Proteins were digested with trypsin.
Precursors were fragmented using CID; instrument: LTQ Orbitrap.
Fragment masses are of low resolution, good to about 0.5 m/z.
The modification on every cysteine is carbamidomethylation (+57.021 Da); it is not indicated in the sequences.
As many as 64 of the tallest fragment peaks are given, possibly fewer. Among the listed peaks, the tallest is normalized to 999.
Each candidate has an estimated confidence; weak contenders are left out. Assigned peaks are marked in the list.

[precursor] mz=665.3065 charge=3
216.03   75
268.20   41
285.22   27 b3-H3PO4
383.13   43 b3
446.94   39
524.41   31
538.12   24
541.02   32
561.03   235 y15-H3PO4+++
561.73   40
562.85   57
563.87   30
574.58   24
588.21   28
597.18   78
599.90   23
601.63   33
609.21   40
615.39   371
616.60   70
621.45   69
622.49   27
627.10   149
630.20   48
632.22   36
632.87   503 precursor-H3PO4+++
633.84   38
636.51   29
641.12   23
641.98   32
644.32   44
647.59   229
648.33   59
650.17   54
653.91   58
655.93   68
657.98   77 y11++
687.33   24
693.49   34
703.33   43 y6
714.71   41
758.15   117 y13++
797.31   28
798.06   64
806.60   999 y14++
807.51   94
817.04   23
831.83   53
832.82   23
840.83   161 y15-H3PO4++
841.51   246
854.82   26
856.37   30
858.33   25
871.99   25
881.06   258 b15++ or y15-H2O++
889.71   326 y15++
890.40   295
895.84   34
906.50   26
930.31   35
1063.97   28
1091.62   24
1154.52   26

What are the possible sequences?
SQS(ph)PSISHCQVEQLVSK 98%

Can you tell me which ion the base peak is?
Ion: y14++. m/z: 806.60. Corresponds to the last 14 residues (PSISHCQVEQLVSK), charge 2+.

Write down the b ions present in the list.
b3.

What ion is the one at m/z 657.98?
Assignment for m/z 657.98: y11++, i.e. the last 11 residues (SHCQVEQLVSK), charge 2+.